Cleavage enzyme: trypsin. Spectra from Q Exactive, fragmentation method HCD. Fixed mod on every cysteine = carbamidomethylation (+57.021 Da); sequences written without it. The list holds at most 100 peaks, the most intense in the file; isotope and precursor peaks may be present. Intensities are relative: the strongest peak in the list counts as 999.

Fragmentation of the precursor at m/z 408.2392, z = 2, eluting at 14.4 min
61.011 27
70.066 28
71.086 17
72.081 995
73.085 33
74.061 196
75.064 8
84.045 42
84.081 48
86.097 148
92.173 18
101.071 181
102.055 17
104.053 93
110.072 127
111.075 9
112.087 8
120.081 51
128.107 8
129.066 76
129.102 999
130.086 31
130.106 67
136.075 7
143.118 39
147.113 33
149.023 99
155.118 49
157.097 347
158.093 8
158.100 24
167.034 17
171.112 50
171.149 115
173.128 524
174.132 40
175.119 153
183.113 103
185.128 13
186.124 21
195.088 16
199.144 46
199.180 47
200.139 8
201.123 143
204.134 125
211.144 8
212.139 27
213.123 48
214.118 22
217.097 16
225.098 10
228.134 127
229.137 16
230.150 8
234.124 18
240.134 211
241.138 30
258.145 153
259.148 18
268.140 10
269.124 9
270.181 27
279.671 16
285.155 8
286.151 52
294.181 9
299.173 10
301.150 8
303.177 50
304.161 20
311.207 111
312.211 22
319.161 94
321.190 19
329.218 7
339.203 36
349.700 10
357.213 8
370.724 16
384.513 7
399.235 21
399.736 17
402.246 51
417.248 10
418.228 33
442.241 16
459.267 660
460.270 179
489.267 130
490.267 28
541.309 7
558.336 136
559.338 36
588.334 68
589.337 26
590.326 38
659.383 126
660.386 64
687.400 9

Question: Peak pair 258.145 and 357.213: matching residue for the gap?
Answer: A difference of 99.068 is observed; it matches valine (V), residue mass 99.068.

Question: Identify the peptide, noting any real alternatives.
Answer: GVTVGVQR (0.99)

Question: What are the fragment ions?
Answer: 175.119 y1, 303.177 y2, 402.246 y3, 459.267 y4, 558.336 y5, 279.671 y5++, 659.383 y6, 157.097 b2, 258.145 b3, 357.213 b4, 158.093 y1-NH3, 286.151 y2-NH3, 442.241 y4-NH3, 541.309 y5-NH3, 321.190 y6-H2O++, 370.724 y7-H2O++, 240.134 b3-H2O, 339.203 b4-H2O, 129.102 a2, 230.150 a3, 329.218 a4, 399.235 precursor-H2O++, 173.128 VT-CO internal, 183.113 VT-H2O internal, 200.139 VQ-CO internal, 201.123 VT internal, 228.134 VQ internal, 285.155 GVQ internal, 72.081 immonium V, 74.061 immonium T, 84.045 immonium Q-NH3, 101.071 immonium Q, 112.087 immonium R-NH3, 73.085 immonium V isotope, 75.064 immonium T isotope, 130.106 a2 isotope, 158.100 b2 isotope, 174.132 VT-CO internal isotope, 229.137 VQ internal isotope, 241.138 b3-H2O isotope, 259.148 b3 isotope, 399.736 precursor-H2O++ isotope, 460.270 y4 isotope, 559.338 y5 isotope, 660.386 y6 isotope

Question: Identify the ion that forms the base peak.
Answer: m/z 129.102 represents a2, namely the first 2 residues (GV), charge 1+, minus CO.

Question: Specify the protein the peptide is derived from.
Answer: Arginine/ornithine periplasmic binding protein-dependent transporter (aotJ, B6EH61), residues 132 to 139.

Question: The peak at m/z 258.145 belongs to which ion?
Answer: The peak at m/z 258.145 comes from b3, that is, the first 3 residues (GVT), charge 1+.

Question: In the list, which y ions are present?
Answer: y1, y2, y3, y4, y5 and y6.